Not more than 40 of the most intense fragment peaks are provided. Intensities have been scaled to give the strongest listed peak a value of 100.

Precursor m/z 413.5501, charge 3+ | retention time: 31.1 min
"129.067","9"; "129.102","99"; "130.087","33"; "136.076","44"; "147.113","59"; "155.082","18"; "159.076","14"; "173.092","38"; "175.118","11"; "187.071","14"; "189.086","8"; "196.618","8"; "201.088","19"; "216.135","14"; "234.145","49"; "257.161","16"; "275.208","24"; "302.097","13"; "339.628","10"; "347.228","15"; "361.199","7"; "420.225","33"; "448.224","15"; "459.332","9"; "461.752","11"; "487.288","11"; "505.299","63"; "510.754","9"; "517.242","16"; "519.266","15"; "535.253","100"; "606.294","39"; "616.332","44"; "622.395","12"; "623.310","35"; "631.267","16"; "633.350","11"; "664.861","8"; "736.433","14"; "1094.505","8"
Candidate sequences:
1. KGAYDAQGTLSK (99%)
Elemental formula: C53H87N15O19
Matched intensity: 69%
Cleavages seen: 8 of 11
Specificity: one end was not made by the enzyme
Identified fragments:
* 129.07 = int GA
* 129.10 = y1-H2O
* 130.09 = y1-NH3
* 136.08 = Imm-Y
* 147.11 = y1
* 159.08 = int GT
* 187.07 = int DA
* 216.14 = y2-H2O
* 234.15 = y2
* 257.16 = b3
* 347.23 = y3
* 420.23 = b4
* 487.29 = y5-H2O
* 505.30 = y5
* 517.24 = b5-H2O
* 535.25 = b5
* 606.29 = b6
* 616.33 = y6-NH3
* 633.35 = y6

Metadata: organism=Mus musculus. The proteins underwent trypsin digestion. Fragment spectra were generated by HCD and measured on Orbitrap Exploris 480.